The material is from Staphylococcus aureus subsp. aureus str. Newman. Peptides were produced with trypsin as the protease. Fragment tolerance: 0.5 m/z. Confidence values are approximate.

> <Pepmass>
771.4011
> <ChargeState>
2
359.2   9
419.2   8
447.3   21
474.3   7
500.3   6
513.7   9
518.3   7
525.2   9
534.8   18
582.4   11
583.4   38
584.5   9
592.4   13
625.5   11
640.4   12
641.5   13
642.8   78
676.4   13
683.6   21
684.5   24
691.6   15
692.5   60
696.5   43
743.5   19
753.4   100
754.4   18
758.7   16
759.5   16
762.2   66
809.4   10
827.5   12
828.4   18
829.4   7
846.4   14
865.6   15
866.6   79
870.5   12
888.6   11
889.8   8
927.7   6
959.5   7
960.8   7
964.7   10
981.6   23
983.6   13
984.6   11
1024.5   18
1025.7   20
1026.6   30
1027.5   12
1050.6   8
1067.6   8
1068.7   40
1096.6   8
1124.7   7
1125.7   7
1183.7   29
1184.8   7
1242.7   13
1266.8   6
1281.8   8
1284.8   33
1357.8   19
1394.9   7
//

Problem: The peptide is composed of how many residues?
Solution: Length: 14 residues.

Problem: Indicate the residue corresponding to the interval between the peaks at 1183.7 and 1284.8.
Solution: Difference 101.1, in line with threonine (T) (residue mass 101.0).

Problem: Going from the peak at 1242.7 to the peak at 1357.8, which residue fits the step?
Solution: With a residue mass of 115.0, aspartate (D) matches the gap of 115.1.

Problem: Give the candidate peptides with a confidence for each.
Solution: SAVTDSDGIIK[Label:13C(6)15N(2)]FDR[Label:13C(6)15N(4)] 99%

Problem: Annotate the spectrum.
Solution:
| m/z | ion |
|---|---|
| 359.2 | b4+ |
| 447.3 | y3+ |
| 474.3 | b5+ |
| 534.8 | y9++ |
| 583.4 | y4+ |
| 584.5 | y4+ isotope |
| 592.4 | y10++ |
| 642.8 | y11++ |
| 676.4 | b7+ |
| 683.6 | y12-H2O++ |
| 692.5 | y12++ |
| 696.5 | y5+ |
| 762.2 | prec-H2O++ |
| 828.4 | b9-H2O+ |
| 829.4 | b9-H2O+ isotope |
| 846.4 | b9+ |
| 866.6 | y7+ |
| 959.5 | b10+ |
| 981.6 | y8+ |
| 1050.6 | y9-H2O+ |
| 1067.6 | a11+ |
| 1068.7 | y9+ |
| 1183.7 | y10+ |
| 1184.8 | y10+ isotope |
| 1242.7 | b12+ |
| 1266.8 | y11-H2O+ |
| 1284.8 | y11+ |
| 1357.8 | b13+ |